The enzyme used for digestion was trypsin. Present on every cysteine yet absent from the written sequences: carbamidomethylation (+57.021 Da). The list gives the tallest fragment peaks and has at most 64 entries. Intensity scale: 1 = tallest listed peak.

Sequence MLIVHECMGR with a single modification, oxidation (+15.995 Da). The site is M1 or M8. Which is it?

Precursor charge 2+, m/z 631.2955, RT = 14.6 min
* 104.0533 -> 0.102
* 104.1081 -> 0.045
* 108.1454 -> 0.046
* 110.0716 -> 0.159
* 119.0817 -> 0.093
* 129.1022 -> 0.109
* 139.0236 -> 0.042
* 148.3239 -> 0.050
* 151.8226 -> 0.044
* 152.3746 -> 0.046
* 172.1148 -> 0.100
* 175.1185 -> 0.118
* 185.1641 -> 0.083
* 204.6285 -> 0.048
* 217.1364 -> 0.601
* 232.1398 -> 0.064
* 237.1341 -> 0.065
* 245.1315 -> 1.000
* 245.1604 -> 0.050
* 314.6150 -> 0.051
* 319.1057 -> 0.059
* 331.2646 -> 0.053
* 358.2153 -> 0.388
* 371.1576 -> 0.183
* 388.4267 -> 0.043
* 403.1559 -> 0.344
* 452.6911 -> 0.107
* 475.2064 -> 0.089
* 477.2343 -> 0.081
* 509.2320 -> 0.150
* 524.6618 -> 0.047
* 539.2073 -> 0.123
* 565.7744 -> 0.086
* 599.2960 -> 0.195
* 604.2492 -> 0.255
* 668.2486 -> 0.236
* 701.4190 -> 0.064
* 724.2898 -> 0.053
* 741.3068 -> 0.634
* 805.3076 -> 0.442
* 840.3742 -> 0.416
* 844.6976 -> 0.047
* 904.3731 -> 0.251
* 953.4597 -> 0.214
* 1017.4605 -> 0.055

With the modification at M8, the peptide reads MLIVHECM[Oxidation]GR. b_2 at 245.1315, b_3 at 358.2153 and y_6 at 805.3076 will fit M8 but will not fit M1.

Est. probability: 99%
Ions assigned: Imm-M = 104.0533, Imm-H = 110.0716, y_1 = 175.1185, a_2 = 217.1364, y_2 = 232.1398, int. VH = 237.1341, b_2 = 245.1315, b_3 = 358.2153, y_6-CH4SO++ = 371.1576, y_6++ = 403.1559, y_7++ = 452.6911, y_4-CH4SO = 475.2064, y_8-CH4SO++ = 477.2343, y_8++ = 509.2320, y_4 = 539.2073, y_9++ = 565.7744, parent-CH4SO++ = 599.2960, y_5-CH4SO = 604.2492, y_5 = 668.2486, y_6-CH4SO = 741.3068, y_6 = 805.3076, y_7-CH4SO = 840.3742, y_7 = 904.3731, y_8-CH4SO = 953.4597, y_8 = 1017.4605